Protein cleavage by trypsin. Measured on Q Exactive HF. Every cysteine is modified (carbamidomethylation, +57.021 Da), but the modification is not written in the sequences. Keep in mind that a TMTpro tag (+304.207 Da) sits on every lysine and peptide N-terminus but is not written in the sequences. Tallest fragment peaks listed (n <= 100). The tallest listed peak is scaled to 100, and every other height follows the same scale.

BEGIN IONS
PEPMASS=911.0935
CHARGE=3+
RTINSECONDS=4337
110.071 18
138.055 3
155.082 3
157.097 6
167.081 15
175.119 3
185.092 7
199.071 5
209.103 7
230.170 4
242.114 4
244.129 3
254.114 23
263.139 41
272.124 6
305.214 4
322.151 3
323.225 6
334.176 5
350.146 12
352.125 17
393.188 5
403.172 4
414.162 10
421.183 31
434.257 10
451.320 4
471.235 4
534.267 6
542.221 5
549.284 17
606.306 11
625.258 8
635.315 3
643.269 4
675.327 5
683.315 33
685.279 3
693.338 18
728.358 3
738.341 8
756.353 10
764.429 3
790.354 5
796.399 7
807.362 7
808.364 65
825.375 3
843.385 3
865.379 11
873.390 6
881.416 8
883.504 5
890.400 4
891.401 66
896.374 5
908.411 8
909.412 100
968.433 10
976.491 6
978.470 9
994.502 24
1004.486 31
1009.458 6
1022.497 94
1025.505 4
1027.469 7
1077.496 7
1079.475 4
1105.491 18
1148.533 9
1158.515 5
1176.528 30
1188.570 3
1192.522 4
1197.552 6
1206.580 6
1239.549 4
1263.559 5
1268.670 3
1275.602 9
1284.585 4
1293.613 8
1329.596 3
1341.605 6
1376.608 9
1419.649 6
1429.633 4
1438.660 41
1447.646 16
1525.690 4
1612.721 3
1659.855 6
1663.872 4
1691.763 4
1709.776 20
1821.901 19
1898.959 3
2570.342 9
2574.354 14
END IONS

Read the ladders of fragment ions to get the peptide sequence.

The neutral mass calculated from the precursor m/z 911.0935 and charge 3+ is 2730.259 Da.

y-ion series, C-terminus onward, starting at 19.018 (water plus a proton):
y2 263.139: +244.121 = a gap that may be F + P, or L/I + M (this step gives no order)
y3 334.176: +71.037 = A
y4 471.235: +137.059 = H
y6 683.315: +212.080 = a gap that may be D + P (this step gives no order)
y7 796.399: +113.084 = L/I
y9 1025.505: +229.106 = a gap that may be Q + T (this step gives no order)
y11 1197.552: +172.047 = a gap that may be D + G (this step gives no order)
y12 1284.585: +87.033 = S
y13 1341.605: +57.020 = G
y14 1438.660: +97.055 = P
y15 1525.690: +87.030 = S
y16 1612.721: +87.031 = S
y17 1709.776: +97.055 = P
Last y ion to MH+: 1021.49 = residues not identified by this step

b series, N-terminal end first, starting from the mass of a proton (1.007):
b1 434.257: +433.250 = E with the terminal +304.21
b2 549.284: +115.027 = a gap consistent with D
b3 606.306: +57.022 = G
b4 693.338: +87.032 = S
b5 808.364: +115.026 = D
b6 909.412: +101.048 = T
b7 1022.497: +113.085 = L/I
b9 1206.580: +184.083 = a gap that may be P + S (this step gives no order)
b10 1293.613: +87.033 = S

That gives E[gap 115.027]GSDTLPSSPGS[gap 172.047][gap 229.106]L[gap 212.080]HA[gap 244.121]; these steps do not settle the rest. L stands for leucine or isoleucine, which have the same mass.

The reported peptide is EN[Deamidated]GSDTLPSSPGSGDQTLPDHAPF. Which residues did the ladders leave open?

The gap of 115.027 is N[Deamidated], calculated 115.027.
The gap of 172.047 is GD, calculated 172.048.
The gap of 229.106 is QT, calculated 229.106.
The gap of 212.080 is PD, calculated 212.080.
The gap of 244.121 is PF, calculated 244.121.
Whole peptide: calculated 2730.258 Da, measured 2730.259.

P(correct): 99%
Peak labels: 909.41 b6, 1022.50 b7, 891.40 b6-H2O, 808.36 b5, 263.14 y2, 1438.66 y14, 683.32 y6, 421.18 int. PDHA, 1004.49 b7-H2O, 994.50 a7, 254.11 int. PSS-H2O, 1709.78 y17, 110.07 imm(H), 693.34 b4, 549.28 b2, 167.08 int. PS-H2O, 350.15 int. PDH, 606.31 b3, 434.26 b1, 414.16 int. PGSGD, 1275.60 b10-H2O, 1293.61 b10, 881.42 a6, 185.09 int. PS, 209.10 int. HA, 796.40 y7, 1341.61 y13, 272.12 int. PSS, 157.10 int. PS-CO, 1206.58 b9, 1197.55 y11, 675.33 b4-H2O, 790.35 b5-H2O, 334.18 y3, 542.22 int. PGSGDQ, 305.21 cleaved tag, 471.24 y4, 1525.69 y15, 1284.59 y12, 242.11 int. SPG, 1691.76 y17-H2O, 1025.51 y9, 1188.57 b9-H2O, 1612.72 y16, 155.08 int. PG